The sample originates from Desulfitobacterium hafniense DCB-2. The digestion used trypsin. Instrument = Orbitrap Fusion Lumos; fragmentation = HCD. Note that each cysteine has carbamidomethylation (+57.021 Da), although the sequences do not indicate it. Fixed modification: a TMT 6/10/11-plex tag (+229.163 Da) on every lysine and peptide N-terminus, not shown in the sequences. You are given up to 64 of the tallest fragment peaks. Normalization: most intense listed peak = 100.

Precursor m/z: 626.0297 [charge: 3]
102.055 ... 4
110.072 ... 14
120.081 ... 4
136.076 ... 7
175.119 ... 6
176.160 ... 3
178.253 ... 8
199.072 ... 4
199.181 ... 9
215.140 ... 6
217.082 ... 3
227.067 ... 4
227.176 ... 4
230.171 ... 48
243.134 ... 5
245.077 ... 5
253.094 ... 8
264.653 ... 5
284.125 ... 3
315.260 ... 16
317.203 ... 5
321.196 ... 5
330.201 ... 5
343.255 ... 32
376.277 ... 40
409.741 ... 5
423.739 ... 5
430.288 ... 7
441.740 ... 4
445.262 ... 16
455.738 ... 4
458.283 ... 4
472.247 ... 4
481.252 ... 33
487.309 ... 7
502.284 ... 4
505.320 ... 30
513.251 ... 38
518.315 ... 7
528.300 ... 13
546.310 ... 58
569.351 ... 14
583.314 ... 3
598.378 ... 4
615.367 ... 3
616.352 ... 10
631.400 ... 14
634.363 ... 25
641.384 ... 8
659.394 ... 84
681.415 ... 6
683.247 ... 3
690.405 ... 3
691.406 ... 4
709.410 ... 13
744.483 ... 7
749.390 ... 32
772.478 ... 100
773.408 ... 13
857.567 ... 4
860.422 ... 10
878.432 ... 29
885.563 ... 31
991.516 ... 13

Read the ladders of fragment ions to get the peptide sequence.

From precursor m/z 626.0297 and charge 3+, the neutral mass comes to 1875.067 Da.

y ions read from the C-terminal end; the starting point is water plus a proton (19.018):
y1 376.277: +357.259 = K(+229.16)
y2 505.320: +129.043 = E
y3 634.363: +129.043 = E
y4 749.390: +115.027 = D
y5 878.432: +129.042 = E
y6 991.516: +113.084 = L/I
The gap from the last y ion to the whole peptide (MH+) is 884.56, which corresponds to an unassigned stretch

b series (read from the N-terminus; start 1.007, a proton):
b1 317.203: +316.196 = S with the terminal +229.16
b2 445.262: +128.059 = Q
b3 546.310: +101.048 = T
b4 659.394: +113.084 = L/I
b5 772.478: +113.084 = L/I
b6 885.563: +113.085 = L/I

The peptide SQTILIIEDEEK is the match, with a theoretical mass of 1875.061 Da. Note that the steps do not separate L from I.

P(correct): 99%
Interpreted peaks: 376.277: y1; 505.320: y2; 634.363: y3; 749.390: y4; 878.432: y5; 991.516: y6; 317.203: b1; 445.262: b2; 546.310: b3; 659.394: b4; 772.478: b5; 885.563: b6; 487.309: y2-H2O; 616.352: y3-H2O; 860.422: y5-H2O; 528.300: b3-H2O; 641.384: b4-H2O; 518.315: a3; 631.400: a4; 744.483: a5; 857.567: a6; 199.181: internal IL-CO; 215.140: internal TI; 217.082: internal ED-CO; 227.067: internal ED-H2O; 227.176: internal IL; 243.134: internal IE; 245.077: internal ED; 102.055: Imm-E; 230.171: intact tag